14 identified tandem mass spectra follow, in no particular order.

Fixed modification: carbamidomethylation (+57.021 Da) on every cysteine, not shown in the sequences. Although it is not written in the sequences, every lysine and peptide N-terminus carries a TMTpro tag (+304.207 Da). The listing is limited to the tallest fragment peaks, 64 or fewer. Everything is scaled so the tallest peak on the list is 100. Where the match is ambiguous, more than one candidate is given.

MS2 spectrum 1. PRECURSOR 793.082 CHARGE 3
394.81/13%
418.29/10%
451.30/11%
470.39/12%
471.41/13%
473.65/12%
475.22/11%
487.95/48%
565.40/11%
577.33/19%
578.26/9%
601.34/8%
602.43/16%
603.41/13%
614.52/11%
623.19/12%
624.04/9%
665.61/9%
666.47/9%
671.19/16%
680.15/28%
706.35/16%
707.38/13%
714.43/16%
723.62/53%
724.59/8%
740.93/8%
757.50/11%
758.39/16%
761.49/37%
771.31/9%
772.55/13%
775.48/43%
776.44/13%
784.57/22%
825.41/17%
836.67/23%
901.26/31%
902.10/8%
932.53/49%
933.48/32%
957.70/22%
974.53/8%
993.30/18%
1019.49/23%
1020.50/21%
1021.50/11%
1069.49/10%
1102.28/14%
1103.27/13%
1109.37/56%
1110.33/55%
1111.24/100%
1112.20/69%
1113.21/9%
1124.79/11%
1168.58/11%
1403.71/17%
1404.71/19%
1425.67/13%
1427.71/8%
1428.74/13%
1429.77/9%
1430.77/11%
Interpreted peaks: 577.33: y(5) | 706.35: y(6) +E | 418.29: y(7)²⁺ +E | 932.53: y(8) +P | 1019.49: y(9) +S | 1403.71: y(13) | 394.81: b(4)²⁺ | 974.53: b(6) +GE | 487.95: b(6)²⁺ | 623.19: b(9)²⁺ +PSS | 680.15: b(10)²⁺ +L | 723.62: b(11)²⁺ +S | 836.67: b(13)²⁺ +PE | 901.26: b(14)²⁺ +E | 957.70: b(15)²⁺ +L | 993.30: b(16)²⁺ +A | 1102.28: b(18)²⁺ +FA | 614.52: b(9)-H2O²⁺ | 1427.71: b(11)-H2O | 714.43: b(11)-H2O²⁺ | 578.26: y(5) iso1 | 933.48: y(8) iso1
Suggested sequence: TRPEGEPSSLSPEELAFAR
Estimated probability: 99%
Measured neutral mass: 2376.224 Da

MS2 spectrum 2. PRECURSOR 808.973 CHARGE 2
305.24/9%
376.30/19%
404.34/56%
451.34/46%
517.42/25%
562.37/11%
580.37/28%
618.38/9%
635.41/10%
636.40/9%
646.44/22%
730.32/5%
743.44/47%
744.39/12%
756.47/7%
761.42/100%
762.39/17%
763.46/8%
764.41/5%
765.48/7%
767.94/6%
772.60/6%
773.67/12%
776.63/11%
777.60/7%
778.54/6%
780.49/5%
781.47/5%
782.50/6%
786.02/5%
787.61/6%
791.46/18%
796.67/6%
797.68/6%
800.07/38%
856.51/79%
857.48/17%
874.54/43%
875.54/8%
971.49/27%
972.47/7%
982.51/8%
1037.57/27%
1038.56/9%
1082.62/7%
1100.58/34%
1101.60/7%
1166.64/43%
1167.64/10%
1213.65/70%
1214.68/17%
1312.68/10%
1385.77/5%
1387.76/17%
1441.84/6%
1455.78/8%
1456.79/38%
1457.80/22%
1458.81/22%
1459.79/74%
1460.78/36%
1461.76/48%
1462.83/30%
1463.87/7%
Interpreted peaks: 451.34: y(1) +K | 580.37: y(2) +E | 743.44: y(3) +Y | 856.51: y(4) +I | 971.49: y(5) +D | 1100.58: y(6) +E | 1213.65: y(7) +I | 404.34: b(1) +V | 517.42: b(2) +I | 646.44: b(3) +E | 761.42: b(4) +D | 874.54: b(5) +I | 1037.57: b(6) +Y | 1166.64: b(7) +E | 562.37: y(2)-H2O | 1082.62: y(6)-H2O | 376.30: a(1) | 618.38: a(3) | 800.07: prec-H2O²⁺ | 744.39: y(3) iso1 | 762.39: b(4) iso1 | 857.48: y(4) iso1 | 875.54: b(5) iso1 | 972.47: y(5) iso1 | 1038.56: b(6) iso1 | 1101.60: y(6) iso1 | 1167.64: b(7) iso1 | 1214.68: y(7) iso1
Suggested sequence: VIEDIYEK
Estimated probability: 99%
Measured neutral mass: 1615.931 Da

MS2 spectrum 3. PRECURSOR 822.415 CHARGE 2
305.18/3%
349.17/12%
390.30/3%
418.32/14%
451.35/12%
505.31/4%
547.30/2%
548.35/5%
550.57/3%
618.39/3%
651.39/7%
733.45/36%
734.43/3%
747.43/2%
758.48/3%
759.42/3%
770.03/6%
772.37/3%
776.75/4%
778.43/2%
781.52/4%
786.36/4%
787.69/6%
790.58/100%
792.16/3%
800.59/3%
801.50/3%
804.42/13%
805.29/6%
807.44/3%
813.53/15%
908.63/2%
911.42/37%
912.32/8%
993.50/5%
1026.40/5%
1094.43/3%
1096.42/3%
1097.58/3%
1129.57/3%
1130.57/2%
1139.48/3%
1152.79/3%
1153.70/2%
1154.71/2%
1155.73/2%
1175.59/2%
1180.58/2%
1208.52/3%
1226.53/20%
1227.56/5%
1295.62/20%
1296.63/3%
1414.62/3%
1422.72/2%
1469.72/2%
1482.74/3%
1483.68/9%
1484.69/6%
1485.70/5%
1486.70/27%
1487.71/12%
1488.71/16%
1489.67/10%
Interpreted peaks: 349.17: y(3) +SSR | 911.42: y(8) | 1026.40: y(9) +D | 1139.48: y(10) +L | 1226.53: y(11) +S | 418.32: b(1) +L | 505.31: b(2) +S | 618.39: b(3) +L | 733.45: b(4) +D | 1180.58: b(8) | 1295.62: b(9) +D | 1469.72: b(11) +SS | 1208.52: y(11)-H2O | 390.30: a(1) | 813.53: prec-H2O²⁺ | 734.43: b(4) iso1 | 912.32: y(8) iso1 | 1227.56: y(11) iso1 | 1296.63: b(9) iso1
Suggested sequence: LSLDSSCLDSSR
Estimated probability: 99%
Measured neutral mass: 1642.815 Da

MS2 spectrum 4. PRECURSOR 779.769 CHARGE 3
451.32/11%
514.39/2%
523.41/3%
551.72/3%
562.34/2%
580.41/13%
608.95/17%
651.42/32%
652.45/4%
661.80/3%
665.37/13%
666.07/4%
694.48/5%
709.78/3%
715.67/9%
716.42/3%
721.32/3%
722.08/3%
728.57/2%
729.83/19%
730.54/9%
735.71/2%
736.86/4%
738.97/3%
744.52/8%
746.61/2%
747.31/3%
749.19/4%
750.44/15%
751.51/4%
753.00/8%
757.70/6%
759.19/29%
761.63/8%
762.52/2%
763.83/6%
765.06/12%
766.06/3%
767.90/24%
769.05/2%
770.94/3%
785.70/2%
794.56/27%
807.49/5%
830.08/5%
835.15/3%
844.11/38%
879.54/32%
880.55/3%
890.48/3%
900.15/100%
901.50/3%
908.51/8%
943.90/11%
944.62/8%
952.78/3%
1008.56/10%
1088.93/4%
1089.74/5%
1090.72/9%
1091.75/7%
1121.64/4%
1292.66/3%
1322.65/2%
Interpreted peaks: 451.32: y(1) +K | 580.41: y(2) +E | 651.42: y(3) +A | 750.44: y(4) +V | 879.54: y(5) +E | 1008.56: y(6) +E | 1121.64: y(7) +L | 1292.66: y(9) +GN | 715.67: y(10)²⁺ +H | 952.78: y(14)²⁺ | 694.48: b(3) +ELF | 807.49: b(4) +L | 908.51: b(5) +T | 608.95: b(8)²⁺ +HGN | 665.37: b(9)²⁺ +L | 729.83: b(10)²⁺ +E | 794.56: b(11)²⁺ +E | 844.11: b(12)²⁺ +V | 562.34: y(2)-H2O | 652.45: y(3) iso1 | 751.51: y(4) iso1
Suggested sequence: ELFLTHGNLEEVAEK
Estimated probability: 99%
Measured neutral mass: 2336.285 Da

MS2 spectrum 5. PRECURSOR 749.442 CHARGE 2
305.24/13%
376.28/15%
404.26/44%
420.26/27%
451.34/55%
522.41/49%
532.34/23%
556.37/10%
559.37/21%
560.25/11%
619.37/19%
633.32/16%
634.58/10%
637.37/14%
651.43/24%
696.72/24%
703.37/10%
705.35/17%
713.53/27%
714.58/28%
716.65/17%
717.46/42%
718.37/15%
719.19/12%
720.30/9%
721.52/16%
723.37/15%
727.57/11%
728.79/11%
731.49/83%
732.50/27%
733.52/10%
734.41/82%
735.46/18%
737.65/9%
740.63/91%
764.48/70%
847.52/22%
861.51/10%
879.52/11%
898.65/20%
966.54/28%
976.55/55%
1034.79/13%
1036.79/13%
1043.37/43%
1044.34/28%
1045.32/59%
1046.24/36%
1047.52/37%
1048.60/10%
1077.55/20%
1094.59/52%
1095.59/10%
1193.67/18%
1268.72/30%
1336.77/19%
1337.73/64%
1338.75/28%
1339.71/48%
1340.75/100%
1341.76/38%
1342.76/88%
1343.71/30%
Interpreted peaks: 451.34: y(1) +K | 522.41: y(2) +A | 651.43: y(3) +E | 764.48: y(4) +L | 879.52: y(5) +D | 966.54: y(6) +S | 1094.59: y(7) +Q | 404.26: b(1) +V | 532.34: b(2) +Q | 619.37: b(3) +S | 734.41: b(4) +D | 847.52: b(5) +L | 976.55: b(6) +E | 1047.52: b(7) +A | 861.51: y(5)-H2O | 1077.55: y(7)-NH3 | 376.28: a(1) | 740.63: prec-H2O²⁺ | 735.46: b(4) iso1 | 1048.60: b(7) iso1 | 1095.59: y(7) iso1
Suggested sequence: VQSDLEAK
Estimated probability: 99%
Measured neutral mass: 1496.869 Da

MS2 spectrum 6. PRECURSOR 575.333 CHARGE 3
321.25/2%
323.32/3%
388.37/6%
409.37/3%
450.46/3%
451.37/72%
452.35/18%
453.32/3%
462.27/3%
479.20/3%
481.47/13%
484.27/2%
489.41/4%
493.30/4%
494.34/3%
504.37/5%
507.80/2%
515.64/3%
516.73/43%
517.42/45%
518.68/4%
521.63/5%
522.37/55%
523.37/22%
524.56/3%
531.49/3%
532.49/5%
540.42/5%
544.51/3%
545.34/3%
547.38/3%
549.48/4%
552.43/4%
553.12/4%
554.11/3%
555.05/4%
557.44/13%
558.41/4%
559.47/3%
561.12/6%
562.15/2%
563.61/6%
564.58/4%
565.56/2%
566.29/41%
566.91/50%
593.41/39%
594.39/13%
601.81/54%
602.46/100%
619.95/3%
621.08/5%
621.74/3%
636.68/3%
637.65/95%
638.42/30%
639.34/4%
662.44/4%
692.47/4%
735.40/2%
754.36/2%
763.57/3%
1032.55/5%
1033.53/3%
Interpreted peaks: 451.37: y(1) +K | 522.37: y(2) +A | 593.41: y(3) +A | 692.47: y(4) +V | 763.57: y(5) +A | 735.40: b(4) | 481.47: b(6)²⁺ +PE | 1032.55: b(7) +A | 516.73: b(7)²⁺ | 566.29: b(8)²⁺ +V | 601.81: b(9)²⁺ +A | 637.65: b(10)²⁺ +A | 504.37: y(2)-H2O | 557.44: b(8)-H2O²⁺ | 523.37: y(2) iso1 | 594.39: y(3) iso1 | 1033.53: b(7) iso1
Suggested sequence: FDAPPEAVAAK
Estimated probability: 99%
Measured neutral mass: 1722.977 Da

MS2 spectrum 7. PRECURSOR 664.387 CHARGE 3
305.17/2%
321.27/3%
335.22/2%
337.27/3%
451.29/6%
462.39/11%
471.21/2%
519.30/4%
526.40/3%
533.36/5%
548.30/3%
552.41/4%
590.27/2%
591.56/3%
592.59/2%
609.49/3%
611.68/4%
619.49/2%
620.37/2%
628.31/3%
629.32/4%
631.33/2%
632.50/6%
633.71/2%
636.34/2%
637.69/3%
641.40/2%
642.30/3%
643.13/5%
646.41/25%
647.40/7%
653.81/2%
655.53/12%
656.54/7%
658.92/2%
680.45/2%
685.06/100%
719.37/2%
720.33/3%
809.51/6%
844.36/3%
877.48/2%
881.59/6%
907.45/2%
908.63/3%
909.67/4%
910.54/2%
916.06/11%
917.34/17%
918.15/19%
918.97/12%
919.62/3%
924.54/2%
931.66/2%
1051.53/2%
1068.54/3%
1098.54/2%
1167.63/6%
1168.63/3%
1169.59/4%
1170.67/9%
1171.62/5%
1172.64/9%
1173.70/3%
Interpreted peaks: 451.29: y(1) +K | 552.41: y(2) +T | 680.45: y(3) +Q | 809.51: y(4) +E | 1068.54: y(6) +QM | 462.39: b(3)²⁺ or y(5)-NH3²⁺
Suggested sequence: AKDQMEQTK
Estimated probability: 90%
Measured neutral mass: 1990.139 Da

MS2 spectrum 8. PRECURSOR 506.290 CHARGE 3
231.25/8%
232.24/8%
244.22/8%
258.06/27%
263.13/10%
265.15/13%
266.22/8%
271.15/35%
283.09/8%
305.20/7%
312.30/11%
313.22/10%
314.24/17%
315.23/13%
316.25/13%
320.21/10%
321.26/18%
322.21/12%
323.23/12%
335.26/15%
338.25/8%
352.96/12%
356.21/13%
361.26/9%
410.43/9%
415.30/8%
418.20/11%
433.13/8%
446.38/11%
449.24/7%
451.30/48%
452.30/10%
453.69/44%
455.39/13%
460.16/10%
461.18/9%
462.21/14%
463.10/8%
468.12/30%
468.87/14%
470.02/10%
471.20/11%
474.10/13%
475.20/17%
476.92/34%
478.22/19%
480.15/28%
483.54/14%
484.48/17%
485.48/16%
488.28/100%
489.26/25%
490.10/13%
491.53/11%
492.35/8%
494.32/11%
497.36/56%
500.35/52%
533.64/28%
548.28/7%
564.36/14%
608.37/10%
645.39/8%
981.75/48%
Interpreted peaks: 451.30: y(1) +K | 564.36: y(2) +I | 283.09: y(2)²⁺ | 455.39: y(5)²⁺ +PTM(+15.99) | 608.37: b(3) +STD | 476.92: b(6)²⁺ +PTM(+15.99) | 475.20: b(2)-H2O | 500.35: prec-H2O³⁺ | 452.30: y(1) iso1
Suggested sequence: STDPTM(+15.99)IK
Estimated probability: 90%
Measured neutral mass: 1515.848 Da

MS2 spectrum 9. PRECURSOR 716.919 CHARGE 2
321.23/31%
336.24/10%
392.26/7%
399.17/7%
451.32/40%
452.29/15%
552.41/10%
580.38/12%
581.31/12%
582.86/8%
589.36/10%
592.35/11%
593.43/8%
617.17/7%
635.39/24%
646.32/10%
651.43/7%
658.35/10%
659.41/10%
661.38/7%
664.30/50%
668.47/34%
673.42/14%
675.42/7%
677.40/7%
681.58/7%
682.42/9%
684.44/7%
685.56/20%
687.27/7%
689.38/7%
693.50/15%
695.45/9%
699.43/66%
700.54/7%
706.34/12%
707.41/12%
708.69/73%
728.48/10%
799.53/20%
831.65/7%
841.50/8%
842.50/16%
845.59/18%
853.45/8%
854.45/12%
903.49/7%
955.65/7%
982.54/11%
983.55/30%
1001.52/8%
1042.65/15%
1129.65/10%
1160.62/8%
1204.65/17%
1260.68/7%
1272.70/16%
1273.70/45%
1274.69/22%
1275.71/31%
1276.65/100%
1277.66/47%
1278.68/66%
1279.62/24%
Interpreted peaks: 580.38: y(2) +EK | 841.50: y(4) +NF | 392.26: b(1) +S | 592.35: b(3) +SL | 706.34: b(4) +N | 853.45: b(5) +F | 982.54: b(6) +E | 689.38: b(4)-NH3 | 451.32: y(1) or a(2)
Suggested sequence: SSLNFEK
Estimated probability: 90%
Measured neutral mass: 1431.823 Da

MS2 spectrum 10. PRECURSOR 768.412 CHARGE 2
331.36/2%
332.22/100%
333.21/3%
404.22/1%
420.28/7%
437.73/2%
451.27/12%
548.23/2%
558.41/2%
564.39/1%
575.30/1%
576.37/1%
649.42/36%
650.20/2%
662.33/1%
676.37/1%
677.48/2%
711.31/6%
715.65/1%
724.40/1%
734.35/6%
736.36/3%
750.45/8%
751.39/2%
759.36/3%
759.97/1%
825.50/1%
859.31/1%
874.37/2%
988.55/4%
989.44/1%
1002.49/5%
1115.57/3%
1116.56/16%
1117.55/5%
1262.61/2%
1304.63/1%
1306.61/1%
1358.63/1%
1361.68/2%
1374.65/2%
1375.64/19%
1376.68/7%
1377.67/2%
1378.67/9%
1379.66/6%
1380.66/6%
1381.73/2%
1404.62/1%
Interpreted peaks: 988.55: y(7) | 1116.56: y(9) +GA | 420.28: b(1) +D | 548.23: b(3) +GA | 711.31: b(4) +Y | 1002.49: b(6) +YQ | 1115.57: b(7) +L | 1262.61: b(8) +F | 1361.68: b(9) +V | 759.36: prec-H2O²⁺ | 989.44: y(7) iso1 | 1117.55: y(9) iso1
Suggested sequence: DGAYYQLFVR
Estimated probability: 90%
Measured neutral mass: 1534.809 Da

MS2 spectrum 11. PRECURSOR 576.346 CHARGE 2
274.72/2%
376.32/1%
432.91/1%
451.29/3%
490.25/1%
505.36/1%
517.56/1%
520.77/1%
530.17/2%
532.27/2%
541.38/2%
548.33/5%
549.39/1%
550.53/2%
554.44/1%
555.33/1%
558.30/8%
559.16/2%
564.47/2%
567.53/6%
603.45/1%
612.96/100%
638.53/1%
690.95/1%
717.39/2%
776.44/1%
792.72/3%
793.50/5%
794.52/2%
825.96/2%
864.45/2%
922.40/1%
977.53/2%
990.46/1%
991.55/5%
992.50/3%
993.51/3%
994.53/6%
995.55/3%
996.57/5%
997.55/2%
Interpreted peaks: 717.39: b(4) | 977.53: b(6) +FL | 532.27: y(4)-NH3 | 567.53: prec-H2O²⁺
Suggested sequence: ANINFLR
Estimated probability: 90%
Measured neutral mass: 1150.677 Da

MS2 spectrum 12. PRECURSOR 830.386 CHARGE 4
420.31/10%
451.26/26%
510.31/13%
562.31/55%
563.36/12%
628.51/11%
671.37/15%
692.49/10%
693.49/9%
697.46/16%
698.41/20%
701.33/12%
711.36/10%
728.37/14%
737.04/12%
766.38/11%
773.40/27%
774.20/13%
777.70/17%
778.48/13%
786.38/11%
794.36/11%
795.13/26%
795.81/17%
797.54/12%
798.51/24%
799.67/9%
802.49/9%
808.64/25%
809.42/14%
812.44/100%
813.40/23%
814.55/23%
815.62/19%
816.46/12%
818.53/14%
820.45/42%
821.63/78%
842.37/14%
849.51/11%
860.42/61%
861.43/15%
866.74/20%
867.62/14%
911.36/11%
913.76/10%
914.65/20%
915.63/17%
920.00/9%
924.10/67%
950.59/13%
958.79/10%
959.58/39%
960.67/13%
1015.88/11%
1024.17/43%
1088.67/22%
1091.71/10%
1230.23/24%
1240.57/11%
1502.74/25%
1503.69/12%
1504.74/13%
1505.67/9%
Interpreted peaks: 924.10: y(18)²⁺ | 959.58: y(19)²⁺ +A | 1024.17: y(20)²⁺ +E | 1088.67: y(21)²⁺ +E | 1230.23: y(24)²⁺ +PDA | 820.45: y(24)³⁺ | 849.51: y(25)³⁺ +S | 920.00: y(27)³⁺ +PN | 562.31: b(3) +AGE | 773.40: b(5) +PN | 860.42: b(6) +S | 812.44: y(8)-H2O | 842.37: b(6)-H2O | 563.36: b(3) iso1 | 774.20: b(5) iso1 | 813.40: y(8)-H2O iso1 | 861.43: b(6) iso1
Suggested sequence: AGEPNSPDAEEANSPDVTAGCDPAGVHPPR
Estimated probability: 90%
Measured neutral mass: 3317.515 Da

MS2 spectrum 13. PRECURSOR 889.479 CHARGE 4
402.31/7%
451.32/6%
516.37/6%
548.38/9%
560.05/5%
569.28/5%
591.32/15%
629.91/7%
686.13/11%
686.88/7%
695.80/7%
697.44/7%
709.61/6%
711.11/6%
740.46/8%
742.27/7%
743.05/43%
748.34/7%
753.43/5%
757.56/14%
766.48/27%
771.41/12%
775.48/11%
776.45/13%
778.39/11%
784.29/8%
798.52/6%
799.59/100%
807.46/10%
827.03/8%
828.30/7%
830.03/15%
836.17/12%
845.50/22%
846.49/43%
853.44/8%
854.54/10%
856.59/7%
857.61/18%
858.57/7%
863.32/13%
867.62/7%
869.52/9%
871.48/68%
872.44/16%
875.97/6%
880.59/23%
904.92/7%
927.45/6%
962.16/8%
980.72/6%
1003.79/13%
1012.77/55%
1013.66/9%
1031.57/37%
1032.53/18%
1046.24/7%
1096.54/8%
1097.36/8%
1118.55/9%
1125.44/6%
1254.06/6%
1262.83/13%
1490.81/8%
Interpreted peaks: 402.31: y(3) +LNR | 776.45: y(7) | 863.32: y(8) +S | 1031.57: y(10) +PA | 516.37: y(10)²⁺ | 1118.55: y(11) +S | 560.05: y(11)²⁺ | 766.48: y(16)²⁺ | 629.91: b(6)²⁺ | 743.05: b(8)²⁺ +LI | 799.59: b(9)²⁺ +L | 962.16: b(13)²⁺ | 1012.77: b(14)²⁺ +T | 1096.54: b(16)²⁺ +PA | 1262.83: b(20)²⁺ | 846.49: y(8)-NH3 | 757.56: y(16)-H2O²⁺ | 845.50: y(18)²⁺ or y(8)-H2O | 1032.53: y(10) iso1
Suggested sequence: SFGDKDLILPNGGTPAGTSSPASSSSLLNR
Estimated probability: 99%
Measured neutral mass: 3553.887 Da

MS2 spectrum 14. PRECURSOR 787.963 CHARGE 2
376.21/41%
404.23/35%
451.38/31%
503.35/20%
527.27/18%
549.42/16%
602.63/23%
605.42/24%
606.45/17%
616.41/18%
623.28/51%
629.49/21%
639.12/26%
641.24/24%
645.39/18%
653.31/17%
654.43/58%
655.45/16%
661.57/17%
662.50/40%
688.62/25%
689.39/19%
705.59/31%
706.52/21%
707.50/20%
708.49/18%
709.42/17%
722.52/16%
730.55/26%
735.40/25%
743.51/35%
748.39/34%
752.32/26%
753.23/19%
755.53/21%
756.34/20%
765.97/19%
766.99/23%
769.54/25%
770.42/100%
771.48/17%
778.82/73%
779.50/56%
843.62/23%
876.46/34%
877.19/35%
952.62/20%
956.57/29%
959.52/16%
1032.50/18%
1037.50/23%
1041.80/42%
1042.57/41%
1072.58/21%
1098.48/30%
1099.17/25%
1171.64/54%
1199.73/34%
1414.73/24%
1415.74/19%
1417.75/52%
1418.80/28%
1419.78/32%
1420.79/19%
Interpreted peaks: 376.21: y(3) +SNR | 959.52: y(8) | 1072.58: y(9) +L | 1171.64: y(10) +V | 404.23: b(1) +V | 503.35: b(2) +V | 616.41: b(3) +L | 730.55: b(4) +N | 843.62: b(5) +I | 956.57: b(6) +L | 1199.73: b(8) +QD | 778.82: prec-H2O²⁺
Suggested sequence: VVLNILQDSNR
Estimated probability: 99%
Measured neutral mass: 1573.911 Da

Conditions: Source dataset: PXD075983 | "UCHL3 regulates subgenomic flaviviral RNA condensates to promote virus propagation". The sample was obtained from Homo sapiens. Proteins were proteolysed with trypsin. The mass spectrometer used was Q Exactive HF, with CID as the fragmentation method. Fragments were measured at unit resolution, so match them within 0.5 m/z.